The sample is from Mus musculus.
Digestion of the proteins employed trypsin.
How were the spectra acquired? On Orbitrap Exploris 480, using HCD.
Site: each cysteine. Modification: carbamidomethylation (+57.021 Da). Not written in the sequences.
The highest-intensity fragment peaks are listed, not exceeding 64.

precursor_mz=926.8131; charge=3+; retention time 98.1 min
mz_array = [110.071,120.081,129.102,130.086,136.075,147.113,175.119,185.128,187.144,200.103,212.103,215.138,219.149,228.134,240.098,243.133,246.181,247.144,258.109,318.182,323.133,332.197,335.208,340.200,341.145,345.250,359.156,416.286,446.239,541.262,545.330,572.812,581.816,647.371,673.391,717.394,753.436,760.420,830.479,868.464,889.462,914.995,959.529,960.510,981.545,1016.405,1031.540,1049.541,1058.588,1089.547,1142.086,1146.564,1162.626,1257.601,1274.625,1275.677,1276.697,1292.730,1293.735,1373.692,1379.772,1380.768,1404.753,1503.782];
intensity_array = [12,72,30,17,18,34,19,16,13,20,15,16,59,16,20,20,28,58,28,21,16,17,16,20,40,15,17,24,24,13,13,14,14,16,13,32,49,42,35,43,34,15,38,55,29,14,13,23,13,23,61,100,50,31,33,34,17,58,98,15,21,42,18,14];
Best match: FVAQPNKYTLIEVQGEAESQEAVVK at M+1, 0.90
PTMs: none | Molecular formula: C124H197N31O41 | Theoretical neutral mass: 2776.4283 Da | Explained intensity: 56% | Bond coverage: 17 of 24 | Neutral mass: 2777.417 Da (M+1 peak)
Peak assignments: 120.081 imm F, 129.102 y1-H2O, 130.086 y1-NH3, 136.075 imm Y, 147.113 y1, 187.144 internal-TL-CO, 200.103 internal-AQ, 212.103 internal-PN, 215.138 internal-TL, 219.149 a2, 228.134 internal-VQ, 240.098 internal-QE-H2O, 243.133 internal-IE, 246.181 y2, 247.144 b2, 258.109 internal-QE, 318.182 b3, 340.200 internal-PNK, 345.250 y3, 416.286 y4, 446.239 b4, 545.330 y5, 572.812 b10-H2O++, 581.816 b10++, 673.391 y6, 717.394 internal-PNKYTL, 760.420 y7, 889.462 y8, 1031.540 b9-H2O, 1049.541 b9, 1089.547 y10, 1146.564 y11, 1162.626 b10, 1257.601 y12-NH3, 1274.625 y12, 1373.692 y13, 1404.753 b12